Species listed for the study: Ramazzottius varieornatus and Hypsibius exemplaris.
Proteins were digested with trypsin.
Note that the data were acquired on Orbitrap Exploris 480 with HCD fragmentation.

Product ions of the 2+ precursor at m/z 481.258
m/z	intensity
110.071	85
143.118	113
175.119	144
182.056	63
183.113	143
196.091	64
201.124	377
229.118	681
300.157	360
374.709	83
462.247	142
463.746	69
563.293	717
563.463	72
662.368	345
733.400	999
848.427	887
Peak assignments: 175.12: y1+ | 462.25: y3+ | 563.29: y4+ | 662.37: y5+ | 733.40: y6+ | 848.43: y7+ | 229.12: b2+ | 300.16: b3+ | 201.12: a2+
Best candidate: IDAVTTWR
Confidence: almost certain, 99%
Not ruled out: nothing close
Modified residues: none
Formula: C43H68N12O13
Intensity explained: 87%
Bond coverage: 6 of 7
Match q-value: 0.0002
Protein: Peptidase metallopeptidase domain-containing protein (RvY_16361-1, A0A1D1VY69)
Organism: Ramazzottius varieornatus
Residues whose order the peaks leave open: T6-W7